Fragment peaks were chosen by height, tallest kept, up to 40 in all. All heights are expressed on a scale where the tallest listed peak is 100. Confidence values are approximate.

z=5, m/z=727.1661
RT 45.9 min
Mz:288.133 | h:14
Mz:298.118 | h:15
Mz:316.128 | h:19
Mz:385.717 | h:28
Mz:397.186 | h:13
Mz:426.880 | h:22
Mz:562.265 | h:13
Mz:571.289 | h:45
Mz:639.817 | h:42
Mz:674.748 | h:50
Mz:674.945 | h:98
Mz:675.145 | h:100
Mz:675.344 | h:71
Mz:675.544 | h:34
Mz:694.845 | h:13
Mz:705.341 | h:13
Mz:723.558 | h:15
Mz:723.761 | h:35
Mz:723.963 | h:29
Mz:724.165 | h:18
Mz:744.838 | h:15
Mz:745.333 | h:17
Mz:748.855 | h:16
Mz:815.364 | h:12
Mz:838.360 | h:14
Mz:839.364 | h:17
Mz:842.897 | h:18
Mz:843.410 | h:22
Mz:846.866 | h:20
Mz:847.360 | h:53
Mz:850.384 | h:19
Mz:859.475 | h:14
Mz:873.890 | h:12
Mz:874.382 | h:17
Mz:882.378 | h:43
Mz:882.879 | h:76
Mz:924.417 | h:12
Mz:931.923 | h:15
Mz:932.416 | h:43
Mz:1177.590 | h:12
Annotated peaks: y_32^5+ 2nd isotope = 675.145, y_32^5+ isotope = 674.945, y_32^5+ 3rd isotope = 675.344, y_32^5+ = 674.748, y_11^2+ = 571.289, y_12^2+ = 639.817, precursor-17^5+ = 723.761, precursor-17^5+ isotope = 723.963, y_7^2+ = 385.717, y_12^3+ = 426.880, y_16^2+ = 842.897, precursor-17^5+ 2nd isotope = 724.165, y_14^2+ = 748.855, precursor-18^5+ = 723.558, b_16^2+ = 859.475, y_16^3+ = 562.265, y_13^2+ = 705.341, b_22^2+ = 1177.590
Rank 1: FDPLLRDSPGRPVPVATETSSMHGANETPSGRPR
Posterior probability: 60%

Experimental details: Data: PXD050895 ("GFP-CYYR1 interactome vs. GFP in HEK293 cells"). Material from Homo sapiens was analysed. Sample details: strain: HEK293; material: cell lysate; extract: GFP-Trap affinity pull-down. The enzyme used for digestion was trypsin. The fragmentation method was HCD, and the measurements were made on Q Exactive HF-X.